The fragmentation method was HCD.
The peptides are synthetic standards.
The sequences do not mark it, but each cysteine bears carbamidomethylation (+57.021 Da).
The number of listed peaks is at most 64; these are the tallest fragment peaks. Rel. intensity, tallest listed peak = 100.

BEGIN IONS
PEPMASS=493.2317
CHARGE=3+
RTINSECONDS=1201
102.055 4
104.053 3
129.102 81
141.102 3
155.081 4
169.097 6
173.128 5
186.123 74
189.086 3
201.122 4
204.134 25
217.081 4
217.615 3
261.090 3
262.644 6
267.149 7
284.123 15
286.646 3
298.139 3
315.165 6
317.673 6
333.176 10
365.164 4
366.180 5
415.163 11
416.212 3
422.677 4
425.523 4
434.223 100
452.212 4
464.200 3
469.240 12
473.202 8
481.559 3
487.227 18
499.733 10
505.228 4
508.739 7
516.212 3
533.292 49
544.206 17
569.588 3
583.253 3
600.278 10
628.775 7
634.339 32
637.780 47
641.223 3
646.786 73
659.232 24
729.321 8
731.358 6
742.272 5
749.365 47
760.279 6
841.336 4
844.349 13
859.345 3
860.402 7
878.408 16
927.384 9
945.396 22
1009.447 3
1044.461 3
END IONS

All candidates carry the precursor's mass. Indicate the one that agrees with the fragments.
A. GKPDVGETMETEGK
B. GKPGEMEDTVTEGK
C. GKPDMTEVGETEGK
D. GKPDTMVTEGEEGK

Result: B, GKPGEMEDTVTEGK.

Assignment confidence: confident, 99%
Fragment matches:
204.134	y2
333.176	y3
434.223	y4
217.615	y4^2+
533.292	y5
267.149	y5^2+
634.339	y6
317.673	y6^2+
749.365	y7
878.408	y8
1009.447	y9
505.228	y9^2+
646.786	y12^2+
186.123	b2
469.240	b5
600.278	b6
729.321	b7
365.164	b7^2+
844.349	b8
422.677	b8^2+
945.396	b9
473.202	b9^2+
1044.461	b10
637.780	b12^2+
129.102	y1-H2O
315.165	y3-H2O
416.212	y4-H2O
731.358	y7-H2O
366.180	y7-H2O^2+
860.402	y8-H2O
169.097	b2-NH3
452.212	b5-NH3
583.253	b6-NH3
927.384	b9-H2O
464.200	b9-H2O^2+
628.775	b12-H2O^2+
487.227	p-H2O^3+
155.081	int(PG)
173.128	int(TV-CO)
189.086	int(DT-CO)
201.122	int(TV)
217.081	int(DT)
261.090	int(EM)
284.123	int(PGE)
415.163	int(PGEM)
544.206	int(PGEME)
659.232	int(PGEMED)
102.055	Imm-E
104.053	Imm-M